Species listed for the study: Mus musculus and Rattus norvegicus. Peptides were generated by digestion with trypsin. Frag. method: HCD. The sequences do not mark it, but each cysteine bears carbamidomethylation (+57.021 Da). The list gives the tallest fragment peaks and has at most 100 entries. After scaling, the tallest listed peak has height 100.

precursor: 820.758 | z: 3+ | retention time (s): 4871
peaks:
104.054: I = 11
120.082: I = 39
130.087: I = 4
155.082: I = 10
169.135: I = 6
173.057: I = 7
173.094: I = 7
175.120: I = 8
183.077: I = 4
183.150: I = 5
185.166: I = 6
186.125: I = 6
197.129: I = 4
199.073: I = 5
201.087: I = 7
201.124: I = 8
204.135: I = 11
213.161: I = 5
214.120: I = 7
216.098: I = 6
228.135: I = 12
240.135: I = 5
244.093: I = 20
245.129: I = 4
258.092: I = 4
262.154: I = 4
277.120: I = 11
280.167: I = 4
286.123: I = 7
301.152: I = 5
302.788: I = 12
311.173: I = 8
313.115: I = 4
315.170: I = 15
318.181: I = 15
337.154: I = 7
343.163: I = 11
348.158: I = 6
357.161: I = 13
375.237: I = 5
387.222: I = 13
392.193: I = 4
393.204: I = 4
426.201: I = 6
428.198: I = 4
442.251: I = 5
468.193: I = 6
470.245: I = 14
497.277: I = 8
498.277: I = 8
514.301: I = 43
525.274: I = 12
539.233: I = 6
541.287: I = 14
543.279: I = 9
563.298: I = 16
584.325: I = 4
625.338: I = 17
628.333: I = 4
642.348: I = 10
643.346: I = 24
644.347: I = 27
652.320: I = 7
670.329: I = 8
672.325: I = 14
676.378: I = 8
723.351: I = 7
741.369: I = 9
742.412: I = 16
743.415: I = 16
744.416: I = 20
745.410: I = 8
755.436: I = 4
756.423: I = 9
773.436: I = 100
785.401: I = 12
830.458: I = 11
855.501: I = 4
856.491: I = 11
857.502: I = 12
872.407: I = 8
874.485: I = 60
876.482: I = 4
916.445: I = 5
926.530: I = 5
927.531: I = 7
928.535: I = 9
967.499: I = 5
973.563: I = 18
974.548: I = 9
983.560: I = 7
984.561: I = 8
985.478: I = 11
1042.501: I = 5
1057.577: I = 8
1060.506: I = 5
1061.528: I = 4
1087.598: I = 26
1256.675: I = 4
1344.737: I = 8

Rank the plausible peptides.
EAPGMALAMLMGSLNVTPLGMLSR
Reliability: 0.99

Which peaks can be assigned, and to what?
ion	m/z
y7	773.436
y8	874.485
y10	1087.598
y9	973.563
y5	563.298
int SLN	315.170
int PGMAL	470.245
y7²⁺	387.222
int APGM	357.161
b10	985.478
immonium M	104.054
b8	741.369
b9	872.407
b7	670.329
y6	676.378
y1	175.120
y13	1344.737
b2	201.087
b8-H2O	723.351
a2	173.094
b4-H2O	337.154
int PGM	286.123
b7-H2O	652.320
b5-H2O	468.193
b6-H2O	539.233
y3	375.237
y7-H2O	755.436
b2-H2O	183.077
y2-NH3	245.129
y2	262.154

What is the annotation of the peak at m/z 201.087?
Peak at m/z 201.087, assigned b2: the first 2 residues (EA), charge 1+.

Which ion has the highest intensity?
The ion y7 accounts for m/z 773.436: the last 7 residues (PLGMLSR), charge 1+.

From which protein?
Gephyrin (Gphn, Q8BUV3, Mus musculus), residues 107 to 130; number of other genes with the same peptide: 1.